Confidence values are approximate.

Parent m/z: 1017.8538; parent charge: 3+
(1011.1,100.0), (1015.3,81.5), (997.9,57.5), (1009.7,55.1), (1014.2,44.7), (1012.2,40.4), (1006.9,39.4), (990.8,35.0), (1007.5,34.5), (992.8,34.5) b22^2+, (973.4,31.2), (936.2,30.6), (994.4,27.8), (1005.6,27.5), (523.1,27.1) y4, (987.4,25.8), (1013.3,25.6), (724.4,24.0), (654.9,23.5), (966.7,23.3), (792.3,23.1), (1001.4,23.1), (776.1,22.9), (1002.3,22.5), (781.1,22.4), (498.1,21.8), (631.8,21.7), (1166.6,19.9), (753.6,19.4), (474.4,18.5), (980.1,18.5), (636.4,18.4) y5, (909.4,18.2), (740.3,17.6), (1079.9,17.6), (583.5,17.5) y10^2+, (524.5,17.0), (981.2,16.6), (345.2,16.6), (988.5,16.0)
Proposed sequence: AIAAGASVAM(ox)LGSLLAGTDEAPGEVFLYQGR
Probability correct: 60%
Alternatives: none in contention
Precursor neutral mass: 3050.540 Da

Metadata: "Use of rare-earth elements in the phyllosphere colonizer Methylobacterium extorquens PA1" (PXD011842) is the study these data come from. The sample originates from Methylorubrum extorquens PA1. Experimental condition: strain: PA1; material: bacterial cells; setting: in planta (Arabidopsis thaliana phyllosphere). Peptides were produced with trypsin as the protease. Run on Orbitrap Fusion, fragmented with HCD. Fragments were measured at unit resolution, so match them within 0.5 m/z.